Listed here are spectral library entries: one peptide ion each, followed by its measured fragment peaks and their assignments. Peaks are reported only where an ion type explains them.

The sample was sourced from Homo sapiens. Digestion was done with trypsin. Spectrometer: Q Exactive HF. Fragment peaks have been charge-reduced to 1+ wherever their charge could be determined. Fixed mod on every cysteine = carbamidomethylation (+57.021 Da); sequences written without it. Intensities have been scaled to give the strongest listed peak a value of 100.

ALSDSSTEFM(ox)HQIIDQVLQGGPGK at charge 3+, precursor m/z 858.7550
(157.13, 100)[a2] (415.23, 52)[y5] (185.13, 50)[b2]
(656.37, 40)[y7] (1111.60, 31)[y11] (998.51, 27)[y10]
(301.19, 25)[y3] (543.29, 22)[y6] (201.12, 20)[internal-LS]
(147.11, 18)[y1] (358.21, 18)[y4] (1195.58, 16)[y22^2]
(883.48, 15)[y9] (526.26, 13)[y6-NH3] (1224.69, 13)[y12]
(199.18, 13)[internal-II-CO] (229.12, 11)[internal-ID] (203.07, 11)[internal-SD]
(228.13, 11)[internal-QV] (244.09, 10)[internal-DQ] (1489.82, 10)[y14]
(204.13, 9)[y2] (227.17, 9)[internal-II] (755.44, 9)[y8]
(343.16, 8)[internal-DQV] (1352.74, 8)[y13] (272.16, 8)[b3]
(357.18, 7)[internal-IDQ] (186.12, 6)[y2-H2O] (173.13, 6)[internal-LS-CO]
(254.15, 6)[b3-H2O] (183.11, 6)[internal-LS-H2O]
ID confidence: near certain